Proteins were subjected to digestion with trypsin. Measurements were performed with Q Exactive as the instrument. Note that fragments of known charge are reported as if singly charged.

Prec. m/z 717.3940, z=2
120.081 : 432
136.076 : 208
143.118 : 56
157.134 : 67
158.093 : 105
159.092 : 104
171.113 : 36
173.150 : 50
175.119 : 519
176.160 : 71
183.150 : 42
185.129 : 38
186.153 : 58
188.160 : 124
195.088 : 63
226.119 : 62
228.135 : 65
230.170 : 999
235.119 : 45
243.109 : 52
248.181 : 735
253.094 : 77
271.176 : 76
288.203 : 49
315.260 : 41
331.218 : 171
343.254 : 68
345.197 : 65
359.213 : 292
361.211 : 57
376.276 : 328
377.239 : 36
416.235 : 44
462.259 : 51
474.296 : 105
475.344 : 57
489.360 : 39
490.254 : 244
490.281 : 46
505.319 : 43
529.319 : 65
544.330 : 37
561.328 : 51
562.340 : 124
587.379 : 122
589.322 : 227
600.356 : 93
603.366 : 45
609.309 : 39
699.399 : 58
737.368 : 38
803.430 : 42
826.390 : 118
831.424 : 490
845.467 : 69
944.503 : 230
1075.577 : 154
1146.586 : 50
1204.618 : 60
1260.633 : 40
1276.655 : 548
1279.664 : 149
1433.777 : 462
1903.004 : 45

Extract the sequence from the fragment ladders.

Precursor (2+) at m/z 717.3940: neutral mass 1432.773 Da.

y ladder as read from the C-terminus, with water plus a proton (19.018) as the base:
y1 175.119: +156.101 = R
y2 288.203: +113.084 = L/I
y4 490.281: +202.078 = a mass that would fit A + M, or D + S, or T + T
y5 603.366: +113.085 = L/I
y7 845.467: +242.101 = a mass that would fit N + Q
y9 1075.577: +230.110 = a mass that would fit E + T, or M + V
Step from the final y ion to the whole peptide (MH+): 358.20 = E with the terminal +229.16

b-ion ladder, read starting at the N-terminus, from a single proton (1.007):
b1 359.213: +358.206 = E with the terminal +229.16
b2 490.254: +131.041 = M
b3 589.322: +99.068 = V
b5 831.424: +242.102 = a mass that would fit N + Q
b6 944.503: +113.079 = L/I
b8 1146.586: +202.083 = a mass that would fit A + M, or T + T
Delta mass, final b ion to full peptide (MH+ minus water): 269.18 = a mass that would fit L/I + R

Reading, N- to C-terminus: (+229.16)-EMV(242.102 Da)L(202.083 Da)LR (unresolved stretches are given as masses). L = Leu or Ile.

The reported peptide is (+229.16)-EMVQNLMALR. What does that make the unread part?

242.102 Da is QN, whose residues add up to 242.102.
202.083 Da is MA, whose residues add up to 202.078.
Peptide mass: 1432.773 Da (calculated).

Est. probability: 0.99
Ion assignments: y1-NH3 158.093; y1 175.119; intact tag 230.170; y2-NH3 271.176; y2 288.203; a1 331.218; b1 359.213; a2 462.259; b2 490.254; y4 490.281; a3 561.328; b3 589.322; y5 603.366; a5 803.430; b5 831.424; y7 845.467; b6 944.503; y9 1075.577; b8 1146.586; p 1433.777